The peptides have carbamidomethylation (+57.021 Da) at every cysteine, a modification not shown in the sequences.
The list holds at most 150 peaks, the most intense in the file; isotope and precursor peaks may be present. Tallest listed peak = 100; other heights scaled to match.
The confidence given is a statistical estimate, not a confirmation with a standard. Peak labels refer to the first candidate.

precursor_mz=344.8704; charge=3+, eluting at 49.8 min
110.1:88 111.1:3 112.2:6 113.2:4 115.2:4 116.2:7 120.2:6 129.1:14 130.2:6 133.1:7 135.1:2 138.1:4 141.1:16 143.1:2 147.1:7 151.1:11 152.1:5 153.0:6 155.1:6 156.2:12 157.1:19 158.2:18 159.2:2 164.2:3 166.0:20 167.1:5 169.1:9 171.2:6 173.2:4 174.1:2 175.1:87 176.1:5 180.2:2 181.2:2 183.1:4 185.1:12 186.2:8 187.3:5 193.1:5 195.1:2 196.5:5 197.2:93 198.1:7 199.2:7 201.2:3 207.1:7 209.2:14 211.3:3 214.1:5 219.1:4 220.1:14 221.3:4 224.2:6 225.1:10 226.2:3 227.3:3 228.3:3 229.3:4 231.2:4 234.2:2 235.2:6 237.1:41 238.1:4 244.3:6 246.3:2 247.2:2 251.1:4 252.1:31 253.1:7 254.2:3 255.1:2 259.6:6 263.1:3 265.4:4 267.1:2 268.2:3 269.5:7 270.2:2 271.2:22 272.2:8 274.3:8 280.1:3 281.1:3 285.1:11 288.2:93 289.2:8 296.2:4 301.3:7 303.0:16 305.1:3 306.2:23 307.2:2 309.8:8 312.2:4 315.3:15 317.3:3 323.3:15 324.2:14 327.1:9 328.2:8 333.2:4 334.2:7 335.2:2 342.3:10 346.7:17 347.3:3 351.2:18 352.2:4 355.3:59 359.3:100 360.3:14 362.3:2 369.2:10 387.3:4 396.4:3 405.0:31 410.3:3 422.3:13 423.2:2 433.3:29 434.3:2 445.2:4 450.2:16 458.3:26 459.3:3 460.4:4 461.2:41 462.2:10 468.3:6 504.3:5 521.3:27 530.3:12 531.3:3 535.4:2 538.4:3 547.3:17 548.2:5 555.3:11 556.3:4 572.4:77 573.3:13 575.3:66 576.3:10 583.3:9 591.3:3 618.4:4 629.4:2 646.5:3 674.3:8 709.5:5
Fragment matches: 175.1: y1 +R; 288.2: y2 +L; 359.3: y3 +A; 458.3: y4 +V; 572.4: y5 +N; 709.5: y6 +H; 355.3: y6++; 237.1: y6+++; 405.0: y7++ +V; 225.1: b2 +[Glu->pyro-Glu]-EL; 575.3: b5 +VHN; 674.3: b6 +V; 157.1: y1-H2O; 271.2: y2-NH3; 342.3: y3-NH3; 306.2: b3-H2O; 197.2: a2; 461.2: b4 or y8++; 110.1: imm H; 360.3: y3 M+1; 459.3: y4 M+1; 573.3: y5 M+1; 576.3: b5 M+1
Peptide matches: {"[Glu->pyro-Glu]-ELVHNVALR": "85%"}
Theoretical neutral mass: 1031.5876 Da; Cleavages seen: 7 of 8; Neutral mass: 1031.589 Da; Order taken from the database: E1-L2

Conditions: Taxon: Salmonella phage SPN3US. Protease: trypsin. Mass spectrometer: Orbitrap Fusion Lumos. Low-resolution MS/MS; allow 0.5 m/z on fragment masses.